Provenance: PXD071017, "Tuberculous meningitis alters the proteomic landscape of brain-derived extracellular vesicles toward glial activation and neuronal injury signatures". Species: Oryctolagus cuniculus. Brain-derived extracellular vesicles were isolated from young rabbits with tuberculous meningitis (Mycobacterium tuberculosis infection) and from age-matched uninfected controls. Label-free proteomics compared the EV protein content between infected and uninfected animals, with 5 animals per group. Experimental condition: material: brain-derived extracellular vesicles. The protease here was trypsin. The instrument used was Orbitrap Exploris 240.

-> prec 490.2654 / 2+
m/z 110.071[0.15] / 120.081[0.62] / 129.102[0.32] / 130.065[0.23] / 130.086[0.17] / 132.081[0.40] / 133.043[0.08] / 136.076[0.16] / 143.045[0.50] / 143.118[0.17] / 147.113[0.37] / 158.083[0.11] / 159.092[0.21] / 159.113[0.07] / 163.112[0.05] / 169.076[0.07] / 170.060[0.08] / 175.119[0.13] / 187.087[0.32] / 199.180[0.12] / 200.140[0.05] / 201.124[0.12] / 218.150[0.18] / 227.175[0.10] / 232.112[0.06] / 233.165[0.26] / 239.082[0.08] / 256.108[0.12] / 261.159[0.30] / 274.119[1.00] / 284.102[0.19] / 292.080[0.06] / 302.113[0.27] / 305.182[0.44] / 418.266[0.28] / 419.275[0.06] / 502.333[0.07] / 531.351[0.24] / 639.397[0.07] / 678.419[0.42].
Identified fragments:
mz,ion
120.081,immonium F
129.102,y(1)-H2O
130.086,y(1)-NH3
147.113,y(1)
159.092,immonium W
199.180,int LL-CO
200.140,y(2)-H2O
201.124,y(2)-NH3
218.150,y(2)
227.175,int LL
233.165,int FL-CO
261.159,int FL
274.119,a(2)
284.102,b(2)-H2O
302.113,b(2)
305.182,y(3)
418.266,y(4)
531.351,y(5)
678.419,y(6)
Assignment: DWFLLSAK
Confidence: 99%
PTMs: none; Elemental formula: C48H70N10O12; Monoisotopic mass: 978.5175 Da; Explained intensity: 65%; Bond coverage: 6 of 7; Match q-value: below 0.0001; Protein: Glucose-6-phosphate isomerase (GPI, Q9N1E2); Location: 227-234; Taxon: Oryctolagus cuniculus; Measured neutral mass: 978.516 Da; Order not shown by the fragments: D1-W2